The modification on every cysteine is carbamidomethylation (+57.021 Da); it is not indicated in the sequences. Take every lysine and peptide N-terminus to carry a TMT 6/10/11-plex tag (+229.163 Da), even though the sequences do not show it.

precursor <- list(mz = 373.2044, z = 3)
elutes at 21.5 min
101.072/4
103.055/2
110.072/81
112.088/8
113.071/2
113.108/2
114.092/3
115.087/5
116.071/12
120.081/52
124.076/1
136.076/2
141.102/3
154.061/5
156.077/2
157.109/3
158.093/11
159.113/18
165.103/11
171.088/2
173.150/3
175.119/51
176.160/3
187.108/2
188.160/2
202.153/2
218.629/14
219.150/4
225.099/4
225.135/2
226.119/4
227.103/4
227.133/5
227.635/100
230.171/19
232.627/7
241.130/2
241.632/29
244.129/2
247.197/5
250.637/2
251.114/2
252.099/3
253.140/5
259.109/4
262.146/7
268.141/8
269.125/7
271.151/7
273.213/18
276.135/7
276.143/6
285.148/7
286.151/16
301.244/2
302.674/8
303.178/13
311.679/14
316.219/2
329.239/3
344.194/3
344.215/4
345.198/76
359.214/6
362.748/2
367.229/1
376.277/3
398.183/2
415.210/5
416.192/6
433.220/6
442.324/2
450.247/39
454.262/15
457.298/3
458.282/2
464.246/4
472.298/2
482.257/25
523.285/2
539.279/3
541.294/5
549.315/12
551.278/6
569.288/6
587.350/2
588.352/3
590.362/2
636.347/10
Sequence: DHSVFQR, 99%
Modifications: only the fixed ones; Calculated mass: 1116.5879 Da; Precursor mass error: +3.1 ppm; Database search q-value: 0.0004; Protein match: DnaJ homolog subfamily A member 4 (Dnaja4, Q9JMC3); Precursor neutral mass: 1116.591 Da; Order taken from the database: none
What each peak is: y(1) +R 175.119; y(2) +Q 303.178; y(3) +F 450.247; y(4) +V 549.315; y(5) +S 636.347; b(1) +D 345.198; b(2) +H 482.257; b(2)²⁺ 241.632; b(3) +S 569.288; b(3)²⁺ 285.148; y(1)-H2O 157.109; y(1)-NH3 158.093; y(2)-NH3 286.151; y(3)-NH3 433.220; b(2)-H2O 464.246; b(2)-H2O²⁺ 232.627; b(3)-H2O 551.278; b(3)-H2O²⁺ 276.143; a(2) 454.262; a(3) 541.294; int(SV-CO) 159.113; int(SV) 187.108; int(HS) 225.099; int(FQ) 276.135; immonium Q 101.072; immonium H 110.072; immonium R-NH3 112.088; immonium F 120.081; tag ion 230.171

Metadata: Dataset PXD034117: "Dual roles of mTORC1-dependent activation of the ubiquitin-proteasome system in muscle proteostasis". This sample is of Mus musculus origin. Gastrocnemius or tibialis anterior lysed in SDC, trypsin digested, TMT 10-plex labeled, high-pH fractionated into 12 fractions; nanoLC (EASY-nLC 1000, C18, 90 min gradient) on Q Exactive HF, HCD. Experimental condition: material: skeletal muscle. The protease here was trypsin. Recorded on Q Exactive HF.